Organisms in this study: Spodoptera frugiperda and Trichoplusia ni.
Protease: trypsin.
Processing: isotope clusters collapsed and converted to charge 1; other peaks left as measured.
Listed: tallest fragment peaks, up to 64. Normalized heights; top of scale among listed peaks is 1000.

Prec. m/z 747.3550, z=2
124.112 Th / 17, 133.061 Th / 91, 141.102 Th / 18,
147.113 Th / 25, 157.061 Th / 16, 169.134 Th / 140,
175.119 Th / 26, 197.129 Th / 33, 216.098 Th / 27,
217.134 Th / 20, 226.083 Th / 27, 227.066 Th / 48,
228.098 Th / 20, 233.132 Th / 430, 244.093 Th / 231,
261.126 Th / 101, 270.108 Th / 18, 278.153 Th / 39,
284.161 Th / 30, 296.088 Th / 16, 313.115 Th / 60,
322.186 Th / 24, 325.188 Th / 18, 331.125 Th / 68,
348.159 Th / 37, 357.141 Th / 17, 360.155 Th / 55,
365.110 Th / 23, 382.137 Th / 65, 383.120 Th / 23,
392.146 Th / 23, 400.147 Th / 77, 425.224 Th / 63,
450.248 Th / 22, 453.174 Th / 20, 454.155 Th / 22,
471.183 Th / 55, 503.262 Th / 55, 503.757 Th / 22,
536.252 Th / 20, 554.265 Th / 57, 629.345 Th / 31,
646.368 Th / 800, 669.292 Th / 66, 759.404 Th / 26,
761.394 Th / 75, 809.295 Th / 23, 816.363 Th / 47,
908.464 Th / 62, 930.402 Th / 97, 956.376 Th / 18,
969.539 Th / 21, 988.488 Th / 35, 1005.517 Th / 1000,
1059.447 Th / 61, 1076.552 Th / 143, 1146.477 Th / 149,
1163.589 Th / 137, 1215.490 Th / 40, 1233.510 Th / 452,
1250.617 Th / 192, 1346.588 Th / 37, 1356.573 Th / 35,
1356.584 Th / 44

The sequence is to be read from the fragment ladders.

The neutral mass of the precursor (m/z 747.3550, 2+) is 1492.695 Da.

The y series goes from the C-terminus, and its starting value is water plus a proton (19.018):
y1 175.119: +156.101 = R
y2 322.186: +147.067 = F
y3 450.248: +128.062 = Q
y5 646.368: +196.120 = maybe P + V; order not shown
y6 761.394: +115.026 = D
y7 908.464: +147.070 = F
y8 1005.517: +97.053 = P
y9 1076.552: +71.035 = A
y10 1163.589: +87.037 = S
y11 1250.617: +87.028 = S
From the end of the y ladder to the whole peptide (MH+): 243.09 = maybe D + Q, or E + N, or G + W; order not shown

Starting from a proton (1.007), the b series reads from the N-terminus:
b2 244.093: +243.086 = maybe D + Q, or E + N, or G + W; order not shown
b3 331.125: +87.032 = S

These steps get as far as [gap 243.086]SSAPFD[gap 196.120]QFR, leaving the gaps open.

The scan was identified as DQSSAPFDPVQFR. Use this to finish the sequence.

- DQ: calculated 243.086, observed 243.086
- PV: calculated 196.121, observed 196.120
Whole peptide: calculated 1492.695 Da, measured 1492.695.

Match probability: 0.99
Annotation:
169.13 PV-CO internal
175.12 y1+
197.13 PV internal
216.10 a2+
226.08 b2-H2O+
227.07 b2-NH3+
244.09 b2+
313.12 b3-H2O+
322.19 y2+
325.19 PVQ internal
331.13 b3+
360.16 PFD internal
400.15 b4-H2O+
450.25 y3+
471.18 b5-H2O+
503.26 y8++
629.35 y5-NH3+
646.37 y5+
761.39 y6+
908.46 y7+
988.49 y8-NH3+
1005.52 y8+
1076.55 y9+
1163.59 y10+
1250.62 y11+